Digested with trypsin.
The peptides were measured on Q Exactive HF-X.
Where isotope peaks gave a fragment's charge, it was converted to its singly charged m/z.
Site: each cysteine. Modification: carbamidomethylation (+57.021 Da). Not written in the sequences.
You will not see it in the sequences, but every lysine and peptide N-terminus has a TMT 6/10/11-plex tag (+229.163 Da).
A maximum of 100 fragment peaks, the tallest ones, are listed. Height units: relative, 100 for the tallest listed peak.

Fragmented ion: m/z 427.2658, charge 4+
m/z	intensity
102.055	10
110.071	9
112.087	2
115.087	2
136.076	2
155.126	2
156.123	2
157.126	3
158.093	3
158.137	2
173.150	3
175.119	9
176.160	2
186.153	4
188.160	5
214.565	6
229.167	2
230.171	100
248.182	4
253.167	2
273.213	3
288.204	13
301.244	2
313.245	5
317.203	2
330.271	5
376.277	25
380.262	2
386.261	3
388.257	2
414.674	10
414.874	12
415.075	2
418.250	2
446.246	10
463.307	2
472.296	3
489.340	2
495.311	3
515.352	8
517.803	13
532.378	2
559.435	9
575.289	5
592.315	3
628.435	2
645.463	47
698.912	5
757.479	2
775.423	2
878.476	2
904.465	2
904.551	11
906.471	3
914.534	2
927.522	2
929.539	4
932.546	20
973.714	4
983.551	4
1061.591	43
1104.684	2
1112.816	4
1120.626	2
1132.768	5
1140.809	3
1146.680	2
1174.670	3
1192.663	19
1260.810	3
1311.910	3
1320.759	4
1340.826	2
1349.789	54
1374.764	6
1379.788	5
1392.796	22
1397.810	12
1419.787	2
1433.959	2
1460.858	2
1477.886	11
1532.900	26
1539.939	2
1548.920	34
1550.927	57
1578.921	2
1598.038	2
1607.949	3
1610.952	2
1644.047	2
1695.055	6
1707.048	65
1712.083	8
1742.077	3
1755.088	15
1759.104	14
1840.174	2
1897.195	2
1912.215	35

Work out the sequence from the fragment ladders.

At charge 4+, a precursor m/z of 427.2658 gives a neutral mass of 1705.034 Da.

y fragments, read from the C-terminus, starting with one water and one proton (19.018):
y1 376.277: +357.259 = K(+229.16)
y2 532.378: +156.101 = R
y3 645.463: +113.085 = L/I
y 1260.810: +615.347 = an open gap
The whole peptide (MH+) lies 445.23 above the last y ion, matching possibly D + T, or E + S, after taking off the terminal +229.16

For the b series, read from the N-terminus and start from a proton (1.007):
b1 317.203: +316.196 = S with the terminal +229.16
b2 446.246: +129.043 = E
b3 575.289: +129.043 = E
b4 932.546: +357.257 = K(+229.16)
b5 1061.591: +129.045 = E
b6 1174.670: +113.079 = L/I
What remains between the final b ion and the whole peptide (MH+, less water)? 513.36 = possibly K(+229.16) + R

The peptide comes out as SEEKELRK, calculated mass 1705.034 Da. The masses do not tell L from I, so that choice is not read from the ladders.

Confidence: firm, 99%
Peaks accounted for: 230.171 whole tag | 645.463 y3 | 1061.591 b5 | 376.277 y1 | 932.546 b4 | 904.551 a4 | 102.055 imm. E | 446.246 b2 | 515.352 y2-NH3 | 575.289 b3 | 1174.670 b6 | 1260.810 y6 | 418.250 a2 | 628.435 y3-NH3 | 317.203 b1 | 914.534 b4-H2O | 112.087 imm. R-NH3 | 532.378 y2 | 757.479 y4-NH3 | 1146.680 a6